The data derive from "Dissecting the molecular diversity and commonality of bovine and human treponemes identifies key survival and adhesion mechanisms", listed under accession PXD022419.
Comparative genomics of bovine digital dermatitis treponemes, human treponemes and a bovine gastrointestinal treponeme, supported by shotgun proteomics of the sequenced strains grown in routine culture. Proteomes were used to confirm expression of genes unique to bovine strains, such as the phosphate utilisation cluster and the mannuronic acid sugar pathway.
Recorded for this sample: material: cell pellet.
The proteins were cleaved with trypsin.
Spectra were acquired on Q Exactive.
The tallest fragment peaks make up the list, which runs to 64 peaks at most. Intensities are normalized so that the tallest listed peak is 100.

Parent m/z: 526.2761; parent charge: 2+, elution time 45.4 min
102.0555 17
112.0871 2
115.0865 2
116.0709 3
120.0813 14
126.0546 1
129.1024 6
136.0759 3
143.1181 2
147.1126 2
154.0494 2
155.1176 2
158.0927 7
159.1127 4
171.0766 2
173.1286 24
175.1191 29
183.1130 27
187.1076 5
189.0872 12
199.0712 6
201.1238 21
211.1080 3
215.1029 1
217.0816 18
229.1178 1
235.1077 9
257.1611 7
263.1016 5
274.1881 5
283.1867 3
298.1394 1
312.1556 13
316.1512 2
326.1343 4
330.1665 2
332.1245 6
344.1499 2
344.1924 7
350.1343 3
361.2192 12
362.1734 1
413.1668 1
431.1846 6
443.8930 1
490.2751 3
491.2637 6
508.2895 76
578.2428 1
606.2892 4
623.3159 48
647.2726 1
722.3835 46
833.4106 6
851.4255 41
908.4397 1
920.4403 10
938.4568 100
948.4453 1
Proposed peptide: ISEVDFSVR [confident, 99%]
Mods: none; Elemental formula: C46H74N12O16; Monoisotopic mass: 1050.5346 Da; Mass error: +2.9 ppm; Share of listed intensity explained: 91%; Cleavages seen: 8 of 8; From protein: DNA-directed RNA polymerase subunit alpha (rpoA, A0A0B7GX48); Stretches of unproven order: none
Peaks accounted for:
m/z 938.4568: y8+
m/z 508.2895: y4+
m/z 623.3159: y5+
m/z 722.3835: y6+
m/z 851.4255: y7+
m/z 175.1191: y1+
m/z 183.1130: b2-H2O+
m/z 173.1286: a2+
m/z 201.1238: b2+
m/z 217.0816: internal SE
m/z 102.0555: Imm-E
m/z 120.0813: Imm-F
m/z 361.2192: y3+
m/z 189.0872: internal SE-CO
m/z 920.4403: y8-H2O+
m/z 235.1077: internal FS
m/z 257.1611: y2-NH3+
m/z 344.1924: y3-NH3+
m/z 158.0927: y1-NH3+
m/z 833.4106: y7-H2O+
m/z 199.0712: internal SE-H2O
m/z 491.2637: y4-NH3+
m/z 332.1245: internal DFS-H2O
m/z 274.1881: y2+
m/z 187.1076: internal SV
m/z 263.1016: internal DF
m/z 159.1127: internal SV-CO
m/z 606.2892: y5-NH3+
m/z 350.1343: internal DFS
m/z 211.1080: internal EV-H2O
m/z 490.2751: y4-H2O+
m/z 112.0871: Imm-R-NH3
m/z 330.1665: b3+
m/z 316.1512: internal SEV
m/z 362.1734: internal VDF
m/z 229.1178: internal EV
m/z 215.1029: internal VD
m/z 298.1394: internal SEV-H2O